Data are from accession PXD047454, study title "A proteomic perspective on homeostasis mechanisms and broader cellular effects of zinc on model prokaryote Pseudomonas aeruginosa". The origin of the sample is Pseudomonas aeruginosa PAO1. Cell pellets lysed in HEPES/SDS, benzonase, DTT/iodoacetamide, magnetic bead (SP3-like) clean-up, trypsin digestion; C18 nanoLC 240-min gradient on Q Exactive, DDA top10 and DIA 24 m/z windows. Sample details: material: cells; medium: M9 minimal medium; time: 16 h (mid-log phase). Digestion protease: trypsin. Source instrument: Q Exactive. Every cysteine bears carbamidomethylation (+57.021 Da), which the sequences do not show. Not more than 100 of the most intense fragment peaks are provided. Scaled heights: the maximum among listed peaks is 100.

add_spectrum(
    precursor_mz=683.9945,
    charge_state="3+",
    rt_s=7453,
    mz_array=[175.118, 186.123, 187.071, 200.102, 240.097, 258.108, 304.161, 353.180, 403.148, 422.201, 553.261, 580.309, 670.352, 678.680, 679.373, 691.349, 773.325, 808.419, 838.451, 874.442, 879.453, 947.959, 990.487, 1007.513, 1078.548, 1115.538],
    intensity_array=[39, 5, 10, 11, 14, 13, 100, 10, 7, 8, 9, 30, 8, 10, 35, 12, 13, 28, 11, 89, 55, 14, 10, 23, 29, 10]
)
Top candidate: EQLSAEDAQAQAEVELYR
How sure: firm, 99%
Competing matches: none in contention
Elemental formula: C86H136N24O34
Theoretical neutral mass: 2048.9651 Da
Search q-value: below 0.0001
From protein: Multidrug efflux outer membrane protein OprN (oprN, Q9I0Y7)
Taxon: Pseudomonas aeruginosa
Measured neutral mass: 2048.962 Da
Order not shown by the fragments: E1-Q2, L3-D7, A8-Q9, E15-Y17
Assigned peaks:
y1 +R 175.118
y4 +ELY 580.309
y5 +V 679.373
y6 +E 808.419
y7 +A 879.453
y8 +Q 1007.513
y9 +A 1078.548
b2 +EQ 258.108
b7 773.325
y8-NH3 990.487
b2-H2O 240.097
b3-H2O 353.180
internal DA 187.071
internal AQ 200.102
internal SAED 403.148